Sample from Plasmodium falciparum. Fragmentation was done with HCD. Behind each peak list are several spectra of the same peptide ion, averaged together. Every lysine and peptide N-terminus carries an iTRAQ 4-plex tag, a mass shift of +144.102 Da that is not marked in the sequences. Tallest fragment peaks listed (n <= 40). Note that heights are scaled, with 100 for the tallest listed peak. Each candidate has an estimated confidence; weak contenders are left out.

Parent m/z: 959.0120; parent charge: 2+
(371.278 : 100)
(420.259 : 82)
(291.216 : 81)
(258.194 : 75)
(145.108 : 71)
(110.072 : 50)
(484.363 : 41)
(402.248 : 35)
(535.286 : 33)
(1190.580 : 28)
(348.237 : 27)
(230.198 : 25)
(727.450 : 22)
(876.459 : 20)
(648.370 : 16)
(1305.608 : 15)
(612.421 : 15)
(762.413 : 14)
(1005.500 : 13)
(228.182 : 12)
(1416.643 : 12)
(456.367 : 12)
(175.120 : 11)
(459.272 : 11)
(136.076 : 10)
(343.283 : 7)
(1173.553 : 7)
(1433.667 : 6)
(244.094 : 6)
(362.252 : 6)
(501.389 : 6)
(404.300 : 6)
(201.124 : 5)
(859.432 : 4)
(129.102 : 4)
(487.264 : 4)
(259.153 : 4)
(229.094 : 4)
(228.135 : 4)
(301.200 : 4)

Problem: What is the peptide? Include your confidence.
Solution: IIIQDGQENNLDEK (near certain, 99%)

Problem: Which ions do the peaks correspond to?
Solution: whole tag 145.108, internal NL 228.135, internal NN 229.094, a1 230.198, internal QD 244.094, b1 258.194, y1 291.216, a2 343.283, b2 371.278, y2-H2O 402.248, y2 420.259, a3 456.367, b3 484.363, y3 535.286, b4 612.421, y4 648.370, b5 727.450, y5 762.413, y6-NH3 859.432, y6 876.459, y7 1005.500, y9-NH3 1173.553, y9 1190.580, y10 1305.608, y11-NH3 1416.643, y11 1433.667

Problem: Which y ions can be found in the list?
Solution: y1, y2, y3, y4, y5, y6, y7, y9, y10 and y11.